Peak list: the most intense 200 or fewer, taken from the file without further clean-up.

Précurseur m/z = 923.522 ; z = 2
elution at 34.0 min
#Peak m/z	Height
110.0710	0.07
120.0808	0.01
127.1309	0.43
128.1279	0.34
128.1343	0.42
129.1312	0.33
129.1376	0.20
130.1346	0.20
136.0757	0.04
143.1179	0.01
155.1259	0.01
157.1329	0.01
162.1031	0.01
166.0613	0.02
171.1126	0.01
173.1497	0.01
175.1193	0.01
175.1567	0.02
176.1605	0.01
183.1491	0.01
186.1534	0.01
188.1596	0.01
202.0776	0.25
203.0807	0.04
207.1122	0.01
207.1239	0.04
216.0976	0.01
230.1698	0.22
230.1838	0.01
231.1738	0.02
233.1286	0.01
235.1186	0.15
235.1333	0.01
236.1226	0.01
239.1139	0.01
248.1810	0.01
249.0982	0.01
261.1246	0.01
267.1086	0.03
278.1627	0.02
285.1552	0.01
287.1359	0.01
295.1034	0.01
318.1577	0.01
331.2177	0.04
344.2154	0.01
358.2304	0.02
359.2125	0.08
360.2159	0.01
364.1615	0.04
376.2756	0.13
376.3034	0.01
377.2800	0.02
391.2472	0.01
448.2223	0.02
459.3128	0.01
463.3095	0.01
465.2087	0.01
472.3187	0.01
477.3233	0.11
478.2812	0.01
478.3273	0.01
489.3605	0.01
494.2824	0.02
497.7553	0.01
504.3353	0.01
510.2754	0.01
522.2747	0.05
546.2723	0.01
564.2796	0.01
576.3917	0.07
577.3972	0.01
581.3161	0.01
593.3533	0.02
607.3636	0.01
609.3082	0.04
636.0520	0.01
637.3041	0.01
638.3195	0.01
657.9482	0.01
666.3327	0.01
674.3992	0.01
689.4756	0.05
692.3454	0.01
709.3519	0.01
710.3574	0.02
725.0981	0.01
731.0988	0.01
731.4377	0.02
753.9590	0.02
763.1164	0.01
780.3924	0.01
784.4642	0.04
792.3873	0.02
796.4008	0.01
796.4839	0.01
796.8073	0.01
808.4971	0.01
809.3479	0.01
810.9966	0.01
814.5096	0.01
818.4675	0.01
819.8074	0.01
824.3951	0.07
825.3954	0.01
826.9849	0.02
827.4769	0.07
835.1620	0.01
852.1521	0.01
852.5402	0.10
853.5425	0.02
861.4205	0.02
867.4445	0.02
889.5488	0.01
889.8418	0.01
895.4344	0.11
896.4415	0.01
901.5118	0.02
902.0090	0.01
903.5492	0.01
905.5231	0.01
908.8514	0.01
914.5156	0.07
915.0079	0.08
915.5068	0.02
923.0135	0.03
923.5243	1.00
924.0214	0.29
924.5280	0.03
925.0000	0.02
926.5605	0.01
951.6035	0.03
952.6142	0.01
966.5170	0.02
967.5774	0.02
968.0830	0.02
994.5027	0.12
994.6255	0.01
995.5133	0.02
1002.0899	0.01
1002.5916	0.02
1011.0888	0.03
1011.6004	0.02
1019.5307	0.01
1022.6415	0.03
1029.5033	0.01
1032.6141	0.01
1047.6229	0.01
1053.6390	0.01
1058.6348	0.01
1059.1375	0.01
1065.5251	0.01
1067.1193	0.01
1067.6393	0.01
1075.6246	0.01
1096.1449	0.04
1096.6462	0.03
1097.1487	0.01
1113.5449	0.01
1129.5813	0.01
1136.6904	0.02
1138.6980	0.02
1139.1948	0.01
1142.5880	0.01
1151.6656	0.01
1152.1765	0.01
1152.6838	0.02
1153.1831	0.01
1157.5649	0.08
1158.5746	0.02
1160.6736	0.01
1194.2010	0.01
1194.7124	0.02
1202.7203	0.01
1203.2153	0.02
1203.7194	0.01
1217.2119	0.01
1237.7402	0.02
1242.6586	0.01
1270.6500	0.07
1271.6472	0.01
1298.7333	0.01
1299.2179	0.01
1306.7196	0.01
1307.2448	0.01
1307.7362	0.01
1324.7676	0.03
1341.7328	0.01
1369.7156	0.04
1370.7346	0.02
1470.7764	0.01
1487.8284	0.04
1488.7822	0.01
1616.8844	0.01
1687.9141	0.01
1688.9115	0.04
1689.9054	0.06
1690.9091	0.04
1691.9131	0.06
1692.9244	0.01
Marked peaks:
376.2756 → y1
477.3233 → y2
576.3917 → y3
689.4756 → y4
852.5402 → y5
951.6035 → y6
1022.6415 → y7
1136.6904 → y8
1237.7402 → y9
1324.7676 → y10
1487.8284 → y11
359.2125 → b1
522.2747 → b2
609.3082 → b3
710.3574 → b4
824.3951 → b5
895.4344 → b6
994.5027 → b7
1157.5649 → b8
1270.6500 → b9
1369.7156 → b10
1470.7764 → b11
459.3128 → y2-18
692.3454 → b4-18
331.2177 → a1
494.2824 → a2
581.3161 → a3
796.4008 → a5
867.4445 → a6
1242.6586 → a9
1341.7328 → a10
914.5156 → prec-18(2+)
915.0079 → prec-17(2+)
923.5243 → prec(2+)
143.1179 → int(AV-28)
171.1126 → int(AV)
216.0976 → int(TN)
285.1552 → int(NAV)
287.1359 → int(TNA)
448.2223 → int(NAVY)
136.0757 → imm. Y
230.1698 → tag ion
127.1309 → tag reporter
128.1279 → tag reporter
128.1343 → tag reporter
129.1312 → tag reporter
129.1376 → tag reporter
130.1346 → tag reporter
231.1738 → tag ion 13C
360.2159 → b1 13C
377.2800 → y1 13C
478.3273 → y2 13C
577.3972 → y3 13C
825.3954 → b5 13C
853.5425 → y5 13C
896.4415 → b6 13C
915.5068 → prec-17(2+) 13C
924.0214 → prec(2+) 13C
924.5280 → prec(2+) 13C2
952.6142 → y6 13C
995.5133 → b7 13C
1158.5746 → b8 13C
1271.6472 → b9 13C
Best hit: [TMT6plex]-EYSTNAVYLVTK[TMT6plex] - secure, 99%
Modifications: a TMT 6/10/11-plex tag on the N-terminus and a TMT 6/10/11-plex tag on K12 | Theoretical neutral mass: 1845.0290 Da | Bond coverage: 11 of 11 | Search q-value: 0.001 | Precursor neutral mass: 1845.029 Da

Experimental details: Organism of origin: Chryseobacterium sp. P567. The sample was digested using trypsin. Instrument = Orbitrap Exploris 480; fragmentation = HCD.